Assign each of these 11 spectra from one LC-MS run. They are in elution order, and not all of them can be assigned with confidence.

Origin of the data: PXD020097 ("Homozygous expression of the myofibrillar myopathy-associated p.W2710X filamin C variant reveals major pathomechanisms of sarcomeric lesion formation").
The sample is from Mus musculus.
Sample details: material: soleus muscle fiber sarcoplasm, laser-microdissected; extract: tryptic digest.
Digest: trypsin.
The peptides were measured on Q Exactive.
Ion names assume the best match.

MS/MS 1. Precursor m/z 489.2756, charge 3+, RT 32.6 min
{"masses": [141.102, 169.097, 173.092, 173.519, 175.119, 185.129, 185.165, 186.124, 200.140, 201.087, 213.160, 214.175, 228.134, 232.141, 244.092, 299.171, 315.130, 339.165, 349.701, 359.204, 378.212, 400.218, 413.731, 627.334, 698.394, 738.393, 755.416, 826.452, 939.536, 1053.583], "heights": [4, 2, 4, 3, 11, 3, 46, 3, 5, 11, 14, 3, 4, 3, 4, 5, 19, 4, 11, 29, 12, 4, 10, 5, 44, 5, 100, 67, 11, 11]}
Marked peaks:
y1 +R: 175.12
y3 +PS: 359.20
y6 +PGK[Carbamidomethyl]: 698.39
y6(2+): 349.70
y7 +G: 755.42
y7(2+): 378.21
y8 +A: 826.45
y8(2+): 413.73
y9 +L: 939.54
y10 +N: 1053.58
y12(2+) +AE: 627.33
b2 +VL: 213.16
y7-NH3: 738.39
a2: 185.17
internal AE-CO: 173.09
internal LA: 185.13
internal NL-CO: 200.14
internal AE: 201.09
internal NL: 228.13
internal EN: 244.09
internal NLA: 299.17
internal AEN: 315.13
Interpretation: VLAENLAGPGK[Carbamidomethyl]PSR
Posterior probability: 0.70
Could also be: another sequence or form, 0.30

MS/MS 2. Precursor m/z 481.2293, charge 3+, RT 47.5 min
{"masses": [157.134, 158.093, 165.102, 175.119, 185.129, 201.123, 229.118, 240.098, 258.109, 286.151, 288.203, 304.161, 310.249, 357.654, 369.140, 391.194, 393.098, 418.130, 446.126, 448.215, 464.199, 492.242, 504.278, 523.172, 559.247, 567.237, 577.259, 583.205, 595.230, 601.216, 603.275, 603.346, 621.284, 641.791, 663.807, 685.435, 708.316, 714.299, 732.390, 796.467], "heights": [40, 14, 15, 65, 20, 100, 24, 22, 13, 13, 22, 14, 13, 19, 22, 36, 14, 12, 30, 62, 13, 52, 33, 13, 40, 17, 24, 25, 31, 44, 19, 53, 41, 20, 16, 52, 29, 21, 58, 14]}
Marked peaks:
y1 +R: 175.12
y2 +E: 304.16
y3 +S: 391.19
y4 +T: 492.24
y5 +E: 621.28
b2 +LA: 185.13
b5 +E[Cation:Al]QE: 595.23
b6 +L: 708.32
y1-NH3: 158.09
y2-H2O: 286.15
y5-H2O: 603.28
a2: 157.13
a5: 567.24
Interpretation: LAEQELIETSER with an aluminium ion in place of three protons (+23.958 Da); the site is not settled
Posterior probability: 0.90

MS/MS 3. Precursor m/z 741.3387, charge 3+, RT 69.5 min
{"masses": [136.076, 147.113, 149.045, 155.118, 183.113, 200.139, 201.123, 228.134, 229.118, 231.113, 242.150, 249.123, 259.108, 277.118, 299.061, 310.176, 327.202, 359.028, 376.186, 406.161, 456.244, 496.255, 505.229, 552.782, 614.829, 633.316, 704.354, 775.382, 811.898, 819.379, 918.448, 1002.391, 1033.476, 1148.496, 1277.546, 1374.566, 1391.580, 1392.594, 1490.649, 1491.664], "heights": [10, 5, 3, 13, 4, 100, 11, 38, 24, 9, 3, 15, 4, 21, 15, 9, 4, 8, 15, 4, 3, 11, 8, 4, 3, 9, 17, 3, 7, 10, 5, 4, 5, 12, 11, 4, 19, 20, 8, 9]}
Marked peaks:
y1 +K: 147.11
y2 +Y: 310.18
y3 +W: 496.26
y4 +H: 633.32
y5 +A: 704.35
y6 +D: 819.38
y7 +V: 918.45
y8 +D: 1033.48
y9 +D: 1148.50
y10 +E: 1277.55
y11 +N: 1391.58
y12 +V: 1490.65
b2 +[Carbamidomethyl]-AV: 228.13
b3 +V: 327.20
b4 +E: 456.24
y11-NH3: 1374.57
a2: 200.14
internal VE-CO: 201.12
internal VE: 229.12
internal EF-CO: 249.12
internal EF-H2O: 259.11
internal EF: 277.12
internal VEF: 376.19
internal EFE: 406.16
internal VEFE: 505.23
imm Y: 136.08
y11+i: 1392.59
y12+i: 1491.66
Interpretation: [Carbamidomethyl]-AVVEFEVNEDDVDAHWYK
Posterior probability: 0.70
Could also be: another sequence or form, 0.30

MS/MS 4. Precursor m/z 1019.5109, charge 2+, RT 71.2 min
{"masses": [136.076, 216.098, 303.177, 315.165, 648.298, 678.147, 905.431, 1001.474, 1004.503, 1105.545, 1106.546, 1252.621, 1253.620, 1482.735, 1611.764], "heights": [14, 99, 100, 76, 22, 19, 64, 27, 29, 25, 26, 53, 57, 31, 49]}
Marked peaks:
y2 +QR: 303.18
y5 +TED: 648.30
y8 +SGL: 905.43
y9 +V: 1004.50
y10 +T: 1105.55
y11 +F: 1252.62
b2 +TN: 216.10
b3 +V: 315.17
y10+i: 1106.55
y11+i: 1253.62
Interpretation: TNVIETQFTVSGLTEDQR
Posterior probability: 0.90
Chemical formula: C86H140N24O33
Explained intensity: 80%
Protein's organism: Mus musculus
Order not shown by the fragments: T1-N2, I4-Q7, S11-L13, T14-D16, Q17-R18

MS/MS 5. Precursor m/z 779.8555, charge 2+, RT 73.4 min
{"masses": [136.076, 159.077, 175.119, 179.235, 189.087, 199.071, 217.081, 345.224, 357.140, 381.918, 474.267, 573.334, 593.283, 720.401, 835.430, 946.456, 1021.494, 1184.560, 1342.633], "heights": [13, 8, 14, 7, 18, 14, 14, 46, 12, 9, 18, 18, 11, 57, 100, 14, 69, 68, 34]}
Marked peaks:
y1 +R: 175.12
y3 +GL: 345.22
y4 +E: 474.27
y5 +V: 573.33
y6 +F: 720.40
y7 +D: 835.43
y8 +E[Carbamidomethyl]: 1021.49
y9 +Y: 1184.56
y11 +GT: 1342.63
b2 +DT: 217.08
b2-H2O: 199.07
b4-H2O: 357.14
a2: 189.09
internal TG: 159.08
imm Y: 136.08
Interpretation: DTGTYE[Carbamidomethyl]DFVEGLR
Posterior probability: 0.75
Could also be: another sequence or form, 0.25

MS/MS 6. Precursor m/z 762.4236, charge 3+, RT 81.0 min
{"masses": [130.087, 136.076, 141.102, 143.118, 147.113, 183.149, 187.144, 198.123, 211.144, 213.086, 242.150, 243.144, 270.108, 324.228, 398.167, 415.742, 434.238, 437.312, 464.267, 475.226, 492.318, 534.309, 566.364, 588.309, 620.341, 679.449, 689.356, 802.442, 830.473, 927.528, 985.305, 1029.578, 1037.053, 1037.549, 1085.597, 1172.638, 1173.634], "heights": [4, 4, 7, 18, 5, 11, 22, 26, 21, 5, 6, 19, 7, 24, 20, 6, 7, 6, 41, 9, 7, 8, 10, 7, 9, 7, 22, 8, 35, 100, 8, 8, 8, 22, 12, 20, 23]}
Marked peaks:
y1 +K: 147.11
y3 +TW: 434.24
y5 +SV: 620.34
y7 +PI: 830.47
y7(2+): 415.74
y8 +P: 927.53
y8(2+): 464.27
y10 +GT: 1085.60
y11 +S: 1172.64
b2 +[Carbamidomethyl]-GK: 243.14
b5 +PLI: 566.36
b6 +L: 679.45
y1-NH3: 130.09
internal PL-CO: 183.15
internal PL: 211.14
internal PLI: 324.23
internal PLIL: 437.31
y11+i: 1173.63
Interpretation: [Carbamidomethyl]-GKPLILEGTFSGTPPISVTWK
Posterior probability: 0.65
Could also be: GK[Carbamidomethyl]PLILEGTFSGTPPISVTWK, 0.05; another sequence or form, 0.30
These differ only in where the modification sits.

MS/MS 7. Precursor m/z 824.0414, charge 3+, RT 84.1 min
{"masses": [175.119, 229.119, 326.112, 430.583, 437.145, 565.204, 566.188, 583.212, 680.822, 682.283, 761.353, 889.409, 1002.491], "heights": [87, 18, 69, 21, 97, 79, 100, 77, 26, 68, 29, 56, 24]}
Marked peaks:
y1 +R: 175.12
y2 +C[Trioxidation]: 326.11
y4 +QE: 583.21
y5 +V: 682.28
b7: 761.35
b8 +Q: 889.41
b9 +L: 1002.49
b12(2+) +QTE: 680.82
y3-H2O: 437.15
y4-H2O: 565.20
y4-NH3: 566.19
internal DL: 229.12
Interpretation: KMDADLSQLQTEVEEAVQEC[Trioxidation]R
Posterior probability: 0.40
Could also be: another sequence or form, 0.60

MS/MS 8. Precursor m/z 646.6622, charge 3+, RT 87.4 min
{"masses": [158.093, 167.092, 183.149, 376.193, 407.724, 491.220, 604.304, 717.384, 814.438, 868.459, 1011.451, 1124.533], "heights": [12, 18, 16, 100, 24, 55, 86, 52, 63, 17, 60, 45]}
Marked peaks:
y4: 376.19
y5 +D: 491.22
y6 +I: 604.30
y7 +L: 717.38
y8 +P: 814.44
y8(2+): 407.72
y15(2+): 868.46
b8: 1011.45
b9 +L: 1124.53
y1-NH3: 158.09
Interpretation: DSVTLH[Carbamidomethyl]WDLPLIDGGSR
Posterior probability: 0.30
Could also be: DSVTLHWD[Carbamidomethyl]LPLIDGGSR, 0.05; another sequence or form, 0.65
These differ only in where the modification sits.

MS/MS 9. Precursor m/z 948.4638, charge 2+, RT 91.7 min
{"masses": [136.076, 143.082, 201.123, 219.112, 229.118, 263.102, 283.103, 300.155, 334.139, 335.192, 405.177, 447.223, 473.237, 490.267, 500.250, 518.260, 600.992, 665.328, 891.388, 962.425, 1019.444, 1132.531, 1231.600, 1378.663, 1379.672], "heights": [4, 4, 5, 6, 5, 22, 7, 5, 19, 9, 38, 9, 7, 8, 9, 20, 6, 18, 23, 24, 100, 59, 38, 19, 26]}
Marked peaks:
y3 +STK: 335.19
y8: 891.39
y9 +A: 962.43
y10 +G: 1019.44
y11 +L: 1132.53
y13 +FV: 1378.66
b2 +AA: 143.08
b4 +FD: 405.18
b5 +I: 518.26
b6 +F: 665.33
b12: 1231.60
b5-H2O: 500.25
a5: 490.27
internal IS: 201.12
internal AF: 219.11
internal DI: 229.12
internal FD: 263.10
internal AFD: 334.14
internal AFDI: 447.22
y13+i: 1379.67
Interpretation: AAFDIFVLGAED[Dehydrated]GC[Carbamidomethyl]ISTK
Posterior probability: 0.65
Could also be: AAFDIFVLGAE[Dehydrated]DGC[Carbamidomethyl]ISTK, 0.25
These differ only in where the modification sits.
Protein's organism: Mus musculus

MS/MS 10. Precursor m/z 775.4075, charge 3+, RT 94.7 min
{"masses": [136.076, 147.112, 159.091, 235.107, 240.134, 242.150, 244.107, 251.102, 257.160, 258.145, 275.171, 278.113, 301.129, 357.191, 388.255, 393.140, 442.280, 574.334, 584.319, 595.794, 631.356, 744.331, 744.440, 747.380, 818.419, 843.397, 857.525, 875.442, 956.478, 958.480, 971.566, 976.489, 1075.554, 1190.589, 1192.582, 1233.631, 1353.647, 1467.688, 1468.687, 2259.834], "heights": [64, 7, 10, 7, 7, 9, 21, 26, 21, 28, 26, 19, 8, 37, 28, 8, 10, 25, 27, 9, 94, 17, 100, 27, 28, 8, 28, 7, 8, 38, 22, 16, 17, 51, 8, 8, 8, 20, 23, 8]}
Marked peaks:
y1 +K: 147.11
y2 +Q: 275.17
y3 +L: 388.26
y4 +W: 574.33
y5 +G: 631.36
y6 +L: 744.44
y7 +I: 857.53
y8 +N: 971.57
b2 +FS: 235.11
b5 +LVH: 584.32
b6 +Y: 747.38
b7 +A: 818.42
b8 +G: 875.44
b9 +T: 976.49
b10 +V: 1075.55
b11 +D: 1190.59
b11(2+): 595.79
b12 +Y: 1353.65
b13 +N: 1467.69
y2-H2O: 257.16
y2-NH3: 258.15
b9-H2O: 958.48
internal LQ: 242.15
internal GW: 244.11
internal YN: 278.11
internal HY: 301.13
internal LGW: 357.19
internal DYN: 393.14
imm Y: 136.08
imm W: 159.09
b13+i: 1468.69
Interpretation: FSLVHYAGTVDYNILGWLQK
Posterior probability: 0.99
Chemical formula: C111H162N26O29
Explained intensity: 89%
Protein's organism: Mus musculus
Order not shown by the fragments: F1-S2, L3-H5

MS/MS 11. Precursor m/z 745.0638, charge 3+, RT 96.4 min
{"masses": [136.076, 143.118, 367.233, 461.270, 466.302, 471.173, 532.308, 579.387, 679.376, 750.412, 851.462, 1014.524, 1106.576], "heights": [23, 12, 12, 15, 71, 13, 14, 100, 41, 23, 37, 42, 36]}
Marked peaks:
y4: 461.27
y5 +A: 532.31
y6 +F: 679.38
y7 +A: 750.41
y8 +T: 851.46
y9 +Y: 1014.52
b3 +[Carbamidomethyl]-IPV: 367.23
b4 +V: 466.30
b5 +L: 579.39
b10: 1106.58
a1: 143.12
internal PEDE: 471.17
imm Y: 136.08
Interpretation: [Carbamidomethyl]-IPVVLPEDEGIYTAFASNIK
Posterior probability: 0.75
Could also be: another sequence or form, 0.25